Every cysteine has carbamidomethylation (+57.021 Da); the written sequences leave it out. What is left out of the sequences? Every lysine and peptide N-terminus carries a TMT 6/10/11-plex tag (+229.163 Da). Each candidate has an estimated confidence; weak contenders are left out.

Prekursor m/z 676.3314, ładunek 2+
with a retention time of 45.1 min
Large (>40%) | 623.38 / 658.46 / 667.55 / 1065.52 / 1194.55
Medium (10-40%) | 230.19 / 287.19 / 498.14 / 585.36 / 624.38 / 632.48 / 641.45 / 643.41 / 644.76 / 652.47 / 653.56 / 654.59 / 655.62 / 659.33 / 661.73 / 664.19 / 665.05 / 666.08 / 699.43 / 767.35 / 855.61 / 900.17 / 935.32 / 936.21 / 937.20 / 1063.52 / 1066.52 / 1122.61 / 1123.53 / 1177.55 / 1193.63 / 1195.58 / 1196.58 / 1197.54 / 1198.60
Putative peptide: GPGGSGGSGGYGGR
Certainty: 0.99
Modified residues: only the fixed ones | Calculated mass: 1350.6479 Da | Precursor error: +0.2 ppm | Matched intensity: 23% | Cleavages seen: 5 of 13 | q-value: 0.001 | Source protein: Heterogeneous nuclear ribonucleoproteins A2/B1 (HNRNPA2B1, P22626) | Neutral mass: 1350.648 Da | Order taken from the database: P2-S5, S8-Y11
Peak annotations: 667.55 -> precursor-18^2+, 1065.52 -> y13, 1066.52 -> y13 isotope, 1063.52 -> b11, 287.19 -> b1, 1177.55 -> b13, 585.36 -> b5, 699.43 -> b7, 767.35 -> y9

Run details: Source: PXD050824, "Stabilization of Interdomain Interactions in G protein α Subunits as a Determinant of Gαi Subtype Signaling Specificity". In terms of species, the sample is from Homo sapiens. Enzymatic digestion was performed using trypsin. Note that the data were acquired on Orbitrap Fusion with CID fragmentation. Fragment m/z values are accurate only to about 0.5.